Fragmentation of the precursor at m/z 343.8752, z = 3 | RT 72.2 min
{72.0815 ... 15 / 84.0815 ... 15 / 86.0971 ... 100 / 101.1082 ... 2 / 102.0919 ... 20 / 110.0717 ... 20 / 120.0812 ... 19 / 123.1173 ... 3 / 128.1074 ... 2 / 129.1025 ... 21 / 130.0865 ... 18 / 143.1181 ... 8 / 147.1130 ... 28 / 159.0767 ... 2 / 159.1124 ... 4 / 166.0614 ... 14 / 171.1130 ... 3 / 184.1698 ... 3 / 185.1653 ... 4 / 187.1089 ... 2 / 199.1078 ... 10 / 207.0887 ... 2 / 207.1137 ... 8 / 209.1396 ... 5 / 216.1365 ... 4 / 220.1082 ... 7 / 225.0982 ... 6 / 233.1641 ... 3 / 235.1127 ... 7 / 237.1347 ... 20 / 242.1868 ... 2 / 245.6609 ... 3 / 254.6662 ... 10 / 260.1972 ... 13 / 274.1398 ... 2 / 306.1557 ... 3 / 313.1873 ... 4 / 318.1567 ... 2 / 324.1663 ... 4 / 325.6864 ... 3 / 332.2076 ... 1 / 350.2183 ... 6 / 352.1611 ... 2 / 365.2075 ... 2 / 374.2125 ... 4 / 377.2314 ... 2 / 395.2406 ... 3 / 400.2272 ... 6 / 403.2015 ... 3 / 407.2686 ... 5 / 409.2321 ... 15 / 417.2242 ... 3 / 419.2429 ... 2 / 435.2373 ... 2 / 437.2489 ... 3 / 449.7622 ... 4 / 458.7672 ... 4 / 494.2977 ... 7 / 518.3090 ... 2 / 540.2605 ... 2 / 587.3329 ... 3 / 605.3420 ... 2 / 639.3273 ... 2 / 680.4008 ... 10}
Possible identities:
  LKH[+15.9949]LDFLK (about even)
  IKH[+15.9949]LDFLK (about even)
Mass alone cannot separate the I and L versions.
Measured neutral mass: 1028.604 Da
Identified fragments, taking the likeliest candidate:
{72.0815 ... 15 "unknown" / 84.0815 ... 15 "imm. K-NH3" / 86.0971 ... 100 "imm. L/I" / 101.1082 ... 2 "imm. K" / 102.0919 ... 20 "unknown" / 110.0717 ... 20 "imm. H" / 120.0812 ... 19 "imm. F" / 123.1173 ... 3 "unknown" / 128.1074 ... 2 "unknown" / 129.1025 ... 21 "y1-H2O" / 130.0865 ... 18 "y1-NH3" / 143.1181 ... 8 "unknown" / 147.1130 ... 28 "y1" / 159.0767 ... 2 "unknown" / 159.1124 ... 4 "unknown" / 166.0614 ... 14 "unknown" / 171.1130 ... 3 "unknown" / 184.1698 ... 3 "unknown" / 185.1653 ... 4 "unknown" / 187.1089 ... 2 "unknown" / 199.1078 ... 10 "unknown" / 207.0887 ... 2 "unknown" / 207.1137 ... 8 "unknown" / 209.1396 ... 5 "unknown" / 216.1365 ... 4 "unknown" / 220.1082 ... 7 "unknown" / 225.0982 ... 6 "unknown" / 233.1641 ... 3 "unknown" / 235.1127 ... 7 "unknown" / 237.1347 ... 20 "unknown" / 242.1868 ... 2 "b2" / 245.6609 ... 3 "b4-H2O++" / 254.6662 ... 10 "b4++" / 260.1972 ... 13 "y2" / 274.1398 ... 2 "unknown" / 306.1557 ... 3 "unknown" / 313.1873 ... 4 "unknown" / 318.1567 ... 2 "unknown" / 324.1663 ... 4 "unknown" / 325.6864 ... 3 "unknown" / 332.2076 ... 1 "unknown" / 350.2183 ... 6 "unknown" / 352.1611 ... 2 "unknown" / 365.2075 ... 2 "unknown" / 374.2125 ... 4 "unknown" / 377.2314 ... 2 "b3-H2O" / 395.2406 ... 3 "b3" / 400.2272 ... 6 "unknown" / 403.2015 ... 3 "unknown" / 407.2686 ... 5 "y3" / 409.2321 ... 15 "unknown" / 417.2242 ... 3 "unknown" / 419.2429 ... 2 "unknown" / 435.2373 ... 2 "unknown" / 437.2489 ... 3 "unknown" / 449.7622 ... 4 "y7-H2O++" / 458.7672 ... 4 "y7++" / 494.2977 ... 7 "unknown" / 518.3090 ... 2 "unknown" / 540.2605 ... 2 "unknown" / 587.3329 ... 3 "unknown" / 605.3420 ... 2 "b5-H2O" / 639.3273 ... 2 "unknown" / 680.4008 ... 10 "unknown"}

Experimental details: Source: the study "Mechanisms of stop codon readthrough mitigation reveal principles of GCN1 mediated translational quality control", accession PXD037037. The study covers Caenorhabditis elegans and Homo sapiens. Proteins were cut into peptides with trypsin. Tandem mass spectra were obtained on Q Exactive HF by means of HCD fragmentation.